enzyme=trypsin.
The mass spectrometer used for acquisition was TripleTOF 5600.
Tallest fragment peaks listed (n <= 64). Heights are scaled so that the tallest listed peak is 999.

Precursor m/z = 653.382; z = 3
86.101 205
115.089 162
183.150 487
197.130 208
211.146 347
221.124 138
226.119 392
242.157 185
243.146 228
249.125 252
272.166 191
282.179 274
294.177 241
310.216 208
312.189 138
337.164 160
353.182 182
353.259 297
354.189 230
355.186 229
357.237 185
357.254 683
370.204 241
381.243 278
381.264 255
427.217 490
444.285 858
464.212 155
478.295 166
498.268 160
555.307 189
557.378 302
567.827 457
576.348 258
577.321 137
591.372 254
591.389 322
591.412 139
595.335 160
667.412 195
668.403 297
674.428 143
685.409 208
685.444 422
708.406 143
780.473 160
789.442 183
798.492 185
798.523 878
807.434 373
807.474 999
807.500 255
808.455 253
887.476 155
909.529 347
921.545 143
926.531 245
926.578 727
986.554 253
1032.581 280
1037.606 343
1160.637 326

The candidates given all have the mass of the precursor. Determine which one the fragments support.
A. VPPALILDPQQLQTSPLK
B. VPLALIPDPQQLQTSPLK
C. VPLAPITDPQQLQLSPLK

C - VPLAPITDPQQLQLSPLK.

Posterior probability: 0.99
What each peak is: internal PL-CO 183.150, b2 197.130, internal PL 211.146, internal PQ 226.119, b3 310.216, a4 353.259, y3 357.254, b4 381.243, y4 444.285, b5 478.295, internal QQLQ 498.268, y5 557.378, y10-NH3^2+ 567.827, y10^2+ 576.348, b6 591.389, y6-H2O 667.412, y6-NH3 668.403, b7-H2O 674.428, y6 685.444, internal PQQLQL 708.406, y14^2+ 789.442, y7 798.523, b8 807.474, y8-NH3 909.529, y17-NH3^2+ 921.545, y8 926.578, b10 1032.581, y9-NH3 1037.606, b11 1160.637